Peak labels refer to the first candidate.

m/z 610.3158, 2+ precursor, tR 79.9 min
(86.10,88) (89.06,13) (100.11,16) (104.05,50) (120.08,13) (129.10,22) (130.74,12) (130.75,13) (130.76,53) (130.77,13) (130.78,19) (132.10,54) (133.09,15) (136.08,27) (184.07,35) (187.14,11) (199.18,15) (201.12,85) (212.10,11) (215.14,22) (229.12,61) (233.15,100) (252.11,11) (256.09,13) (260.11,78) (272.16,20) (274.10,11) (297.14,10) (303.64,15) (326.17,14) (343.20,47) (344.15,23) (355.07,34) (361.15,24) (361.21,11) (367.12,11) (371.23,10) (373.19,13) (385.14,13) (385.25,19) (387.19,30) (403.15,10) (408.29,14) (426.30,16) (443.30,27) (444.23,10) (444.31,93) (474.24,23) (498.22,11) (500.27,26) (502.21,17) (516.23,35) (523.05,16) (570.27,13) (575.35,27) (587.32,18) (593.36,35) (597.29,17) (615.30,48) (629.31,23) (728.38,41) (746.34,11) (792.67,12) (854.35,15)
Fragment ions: y1 +L (132.10) | y2 +T (233.15) | y3 +Q (361.21) | b2 +VE (229.12) | b3 +D (344.15) | b5 +SA (502.21) | b6 +L (615.30) | b7 +L (728.38) | y2-H2O (215.14) | y3-H2O (343.20) | y4-H2O (474.24) | y5-H2O (587.32) | b6-H2O (597.29) | a2 (201.12) | int. DSA-H2O (256.09) | int. MQ (260.11) | int. SAL (272.16) | int. DSA (274.10) | int. MQT (361.15) | int. LMQ (373.19) | int. SALL (385.25) | int. DSAL (387.19) | int. EDSA (403.15) | immonium L/I (86.10) | immonium M (104.05)
Possible identities:
1) VEDSALLMQTL 0.99
Calculated monoisotopic mass: 1218.6166 Da; Protein match: Melanoma-associated antigen D1 (MAGED1, Q9Y5V3); Residues the ladder does not order: V1-E2, S4-A5

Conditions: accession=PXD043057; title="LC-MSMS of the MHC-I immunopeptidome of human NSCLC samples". The sample is from Homo sapiens. Conditions of this sample: material: lung tumor tissue; clinical group: non-small cell lung carcinoma; extract: MHC class I immunoprecipitation (W6/32), eluted peptides. Protease treatment was omitted before the peptides were measured. Acquired on orbitrap.